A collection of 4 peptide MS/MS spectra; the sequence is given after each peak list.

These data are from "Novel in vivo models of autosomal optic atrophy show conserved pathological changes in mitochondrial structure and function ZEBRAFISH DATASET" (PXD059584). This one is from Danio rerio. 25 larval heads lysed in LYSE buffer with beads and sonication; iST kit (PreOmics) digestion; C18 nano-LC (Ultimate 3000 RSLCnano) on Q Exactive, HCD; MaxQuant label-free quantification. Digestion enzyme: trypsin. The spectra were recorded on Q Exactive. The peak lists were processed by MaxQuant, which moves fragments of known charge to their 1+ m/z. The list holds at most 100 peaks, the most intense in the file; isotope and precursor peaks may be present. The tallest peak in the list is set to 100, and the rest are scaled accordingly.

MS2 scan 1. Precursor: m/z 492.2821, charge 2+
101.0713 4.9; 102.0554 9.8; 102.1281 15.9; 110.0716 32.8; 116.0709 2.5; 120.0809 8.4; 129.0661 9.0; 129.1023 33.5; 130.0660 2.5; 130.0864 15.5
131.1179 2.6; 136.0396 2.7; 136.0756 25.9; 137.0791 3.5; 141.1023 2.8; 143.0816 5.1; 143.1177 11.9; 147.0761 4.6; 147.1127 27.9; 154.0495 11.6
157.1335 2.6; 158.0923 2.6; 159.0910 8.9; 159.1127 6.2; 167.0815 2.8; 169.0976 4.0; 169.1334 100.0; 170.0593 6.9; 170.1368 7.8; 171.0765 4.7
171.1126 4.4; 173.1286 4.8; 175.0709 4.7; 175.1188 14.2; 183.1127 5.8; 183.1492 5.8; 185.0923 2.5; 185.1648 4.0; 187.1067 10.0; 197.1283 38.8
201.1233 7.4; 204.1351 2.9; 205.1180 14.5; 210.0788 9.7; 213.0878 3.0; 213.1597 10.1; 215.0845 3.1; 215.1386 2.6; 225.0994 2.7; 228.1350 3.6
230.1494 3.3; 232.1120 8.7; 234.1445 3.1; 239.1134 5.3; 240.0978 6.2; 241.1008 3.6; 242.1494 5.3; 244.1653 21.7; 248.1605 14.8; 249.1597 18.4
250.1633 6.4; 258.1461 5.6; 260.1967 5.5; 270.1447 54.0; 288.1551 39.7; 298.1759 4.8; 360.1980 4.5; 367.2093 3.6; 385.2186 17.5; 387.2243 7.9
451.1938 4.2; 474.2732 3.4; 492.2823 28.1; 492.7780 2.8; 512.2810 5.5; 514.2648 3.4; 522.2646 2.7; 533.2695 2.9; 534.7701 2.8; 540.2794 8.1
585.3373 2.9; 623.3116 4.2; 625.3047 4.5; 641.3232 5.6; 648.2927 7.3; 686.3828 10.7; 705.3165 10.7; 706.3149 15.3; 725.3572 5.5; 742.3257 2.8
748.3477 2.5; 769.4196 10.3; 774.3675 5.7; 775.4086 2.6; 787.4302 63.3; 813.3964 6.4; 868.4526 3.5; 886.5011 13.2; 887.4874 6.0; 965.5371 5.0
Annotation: imm(H) = 110.0716 | y1-H2O = 129.1023 | y1-NH3 = 130.0864 | y1 = 147.1127 | a2 = 169.1334 | a2 iso1 = 170.1368 | b2 = 197.1283 | y2-H2O = 230.1494 | y2 = 248.1605 | b3 = 298.1759 | y3-H2O = 367.2093 | y3 = 385.2186 | prec^2+ = 492.2823 | y5 = 585.3373 | y6 = 686.3828 | y7-H2O = 769.4196 | y7 = 787.4302 | y8 = 886.5011
Rank 1: PVTTSLHTK (confidence 99%)

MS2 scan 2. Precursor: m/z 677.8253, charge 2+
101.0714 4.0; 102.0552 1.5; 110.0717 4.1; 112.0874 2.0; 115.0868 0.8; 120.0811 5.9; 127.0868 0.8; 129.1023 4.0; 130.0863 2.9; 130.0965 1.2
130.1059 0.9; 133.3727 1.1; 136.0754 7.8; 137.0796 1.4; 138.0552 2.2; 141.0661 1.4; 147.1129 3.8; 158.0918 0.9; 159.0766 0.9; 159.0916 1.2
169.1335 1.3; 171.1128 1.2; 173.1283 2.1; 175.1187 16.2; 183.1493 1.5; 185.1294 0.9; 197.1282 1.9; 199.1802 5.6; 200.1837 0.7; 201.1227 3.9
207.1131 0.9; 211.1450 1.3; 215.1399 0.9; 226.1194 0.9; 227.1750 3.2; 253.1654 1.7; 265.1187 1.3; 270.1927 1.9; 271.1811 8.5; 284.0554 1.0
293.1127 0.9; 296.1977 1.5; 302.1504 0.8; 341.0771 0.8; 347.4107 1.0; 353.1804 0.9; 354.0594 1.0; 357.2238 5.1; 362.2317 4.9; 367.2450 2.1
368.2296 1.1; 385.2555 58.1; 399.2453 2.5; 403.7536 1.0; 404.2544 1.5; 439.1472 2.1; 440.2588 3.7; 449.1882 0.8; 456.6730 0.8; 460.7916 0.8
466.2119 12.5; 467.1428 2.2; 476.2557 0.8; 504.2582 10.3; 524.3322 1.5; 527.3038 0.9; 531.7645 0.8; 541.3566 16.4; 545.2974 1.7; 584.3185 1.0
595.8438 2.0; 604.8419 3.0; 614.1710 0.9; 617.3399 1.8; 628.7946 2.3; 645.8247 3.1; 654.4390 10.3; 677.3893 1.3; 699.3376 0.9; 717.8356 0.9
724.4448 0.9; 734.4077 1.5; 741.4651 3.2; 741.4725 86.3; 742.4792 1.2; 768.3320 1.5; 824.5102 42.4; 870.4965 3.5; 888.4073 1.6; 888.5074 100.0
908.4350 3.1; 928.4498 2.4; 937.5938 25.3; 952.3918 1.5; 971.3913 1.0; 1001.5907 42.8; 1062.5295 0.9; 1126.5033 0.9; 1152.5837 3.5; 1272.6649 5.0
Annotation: imm(R-NH3) = 112.0874 | y1-NH3 = 158.0918 | int(SL-CO) = 173.1283 | y1 = 175.1187 | int(PI-CO) = 183.1493 | int(SL) = 201.1227 | int(PI) = 211.1450 | y2-H2O = 270.1927 | b3 = 354.0594 | int(SLR) = 357.2238 | y6-H2O^2+ = 362.2317 | y3-H2O = 367.2450 | y3-NH3 = 368.2296 | y3 = 385.2555 | a4 = 439.1472 | b4 = 467.1428 | int(M[Oxidation]SLR) = 504.2582 | y4-NH3 = 524.3322 | y4 = 541.3566 | prec-CH4SO^2+ = 645.8247 | y5 = 654.4390 | y6-NH3 = 724.4448 | y6 = 741.4725 | y6 iso1 = 742.4792 | y7-CH4SO = 824.5102 | y7-H2O = 870.4965 | y7 = 888.5074 | y8-CH4SO = 937.5938 | b8-H2O = 952.3918 | y8 = 1001.5907 | y9 = 1152.5837
Rank 1: SDC[Trioxidation]LM[Oxidation]SLRPIR (confidence 90%)

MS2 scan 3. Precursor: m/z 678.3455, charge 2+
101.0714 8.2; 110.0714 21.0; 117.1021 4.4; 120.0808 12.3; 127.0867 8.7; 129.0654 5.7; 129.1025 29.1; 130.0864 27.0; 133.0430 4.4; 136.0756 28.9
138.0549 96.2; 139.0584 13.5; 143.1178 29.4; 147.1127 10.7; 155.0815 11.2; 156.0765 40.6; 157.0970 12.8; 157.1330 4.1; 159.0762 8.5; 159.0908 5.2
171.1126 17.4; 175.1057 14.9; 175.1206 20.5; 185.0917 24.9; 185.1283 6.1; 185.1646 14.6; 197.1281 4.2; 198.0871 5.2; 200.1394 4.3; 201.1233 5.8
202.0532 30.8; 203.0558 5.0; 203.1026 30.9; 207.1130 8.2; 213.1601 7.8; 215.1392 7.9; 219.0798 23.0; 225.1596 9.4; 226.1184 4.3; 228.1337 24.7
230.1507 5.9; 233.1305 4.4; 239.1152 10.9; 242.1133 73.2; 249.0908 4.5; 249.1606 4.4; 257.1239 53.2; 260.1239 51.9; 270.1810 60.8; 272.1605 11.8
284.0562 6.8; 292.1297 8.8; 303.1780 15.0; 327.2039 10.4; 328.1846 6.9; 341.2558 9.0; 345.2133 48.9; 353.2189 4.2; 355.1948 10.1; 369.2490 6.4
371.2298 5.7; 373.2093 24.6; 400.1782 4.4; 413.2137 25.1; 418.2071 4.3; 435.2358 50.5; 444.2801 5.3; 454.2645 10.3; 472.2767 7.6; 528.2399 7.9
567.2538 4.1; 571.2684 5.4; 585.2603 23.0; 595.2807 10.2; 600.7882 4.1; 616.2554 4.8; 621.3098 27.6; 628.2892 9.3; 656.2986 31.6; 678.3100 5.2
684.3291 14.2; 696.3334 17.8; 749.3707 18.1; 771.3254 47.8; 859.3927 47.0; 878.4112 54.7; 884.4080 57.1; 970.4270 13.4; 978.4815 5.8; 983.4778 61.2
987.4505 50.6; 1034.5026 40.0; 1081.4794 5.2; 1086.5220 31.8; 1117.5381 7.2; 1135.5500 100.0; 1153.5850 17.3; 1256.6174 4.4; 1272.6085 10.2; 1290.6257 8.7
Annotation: imm(Q) = 101.0714 | a2 = 129.1025 | imm(Y) = 136.0756 | b2 = 157.0970 | y1 = 175.1206 | b3 = 270.1810 | y2 = 303.1780 | a4 = 341.2558 | b4 = 369.2490 | y4 = 595.2807 | y5 = 696.3334 | y6 = 859.3927 | y7-NH3 = 970.4270 | y7 = 987.4505 | y8 = 1086.5220 | y10 = 1256.6174
Rank 1: VGIVQYTYEQR (confidence 90%)

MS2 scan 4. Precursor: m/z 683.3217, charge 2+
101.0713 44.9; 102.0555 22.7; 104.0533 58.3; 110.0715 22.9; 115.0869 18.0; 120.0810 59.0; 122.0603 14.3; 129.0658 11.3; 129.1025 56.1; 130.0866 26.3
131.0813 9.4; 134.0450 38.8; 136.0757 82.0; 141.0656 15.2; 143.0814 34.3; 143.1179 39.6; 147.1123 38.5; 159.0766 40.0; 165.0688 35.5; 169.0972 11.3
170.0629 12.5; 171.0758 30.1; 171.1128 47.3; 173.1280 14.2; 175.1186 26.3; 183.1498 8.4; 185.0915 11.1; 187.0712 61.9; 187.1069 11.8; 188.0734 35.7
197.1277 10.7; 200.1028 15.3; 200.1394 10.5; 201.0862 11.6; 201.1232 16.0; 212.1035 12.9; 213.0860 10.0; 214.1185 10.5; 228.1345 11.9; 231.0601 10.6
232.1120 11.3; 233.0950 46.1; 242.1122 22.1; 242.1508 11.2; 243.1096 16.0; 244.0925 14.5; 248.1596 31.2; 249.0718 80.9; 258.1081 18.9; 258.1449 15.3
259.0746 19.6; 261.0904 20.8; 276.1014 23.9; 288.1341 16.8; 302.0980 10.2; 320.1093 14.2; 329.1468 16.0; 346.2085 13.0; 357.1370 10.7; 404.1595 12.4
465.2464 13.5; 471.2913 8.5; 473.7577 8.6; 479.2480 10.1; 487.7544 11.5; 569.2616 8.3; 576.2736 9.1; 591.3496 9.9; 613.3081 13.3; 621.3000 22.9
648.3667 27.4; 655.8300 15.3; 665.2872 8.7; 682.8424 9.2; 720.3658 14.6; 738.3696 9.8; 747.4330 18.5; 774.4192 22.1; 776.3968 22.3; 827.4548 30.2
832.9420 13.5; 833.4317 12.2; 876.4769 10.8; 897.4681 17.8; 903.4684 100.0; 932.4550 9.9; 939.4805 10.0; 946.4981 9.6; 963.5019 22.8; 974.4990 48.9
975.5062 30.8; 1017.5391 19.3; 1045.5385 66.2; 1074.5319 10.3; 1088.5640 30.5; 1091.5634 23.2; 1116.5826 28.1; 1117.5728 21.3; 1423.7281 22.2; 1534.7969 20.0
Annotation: imm(Q) = 101.0713 | imm(E) = 102.0555 | imm(F) = 120.0810 | a2 = 131.0813 | y1 = 134.0450 | b2-H2O = 141.0656 | b2 = 159.0766 | int(AAA) = 214.1185 | y2-H2O = 231.0601 | y2 = 249.0718 | int(AAD) = 258.1081 | b3-H2O = 288.1341 | y3-H2O = 302.0980 | y3 = 320.1093 | int(AQE) = 329.1468 | b9-NH3^2+ = 479.2480 | b9^2+ = 487.7544 | b7 = 774.4192 | b8 = 903.4684 | b9 = 974.4990 | b9 iso1 = 975.5062 | b10 = 1045.5385 | b11 = 1116.5826
Rank 1: ASFLRAQEAAADD picked at isotope +1 (confidence 90%)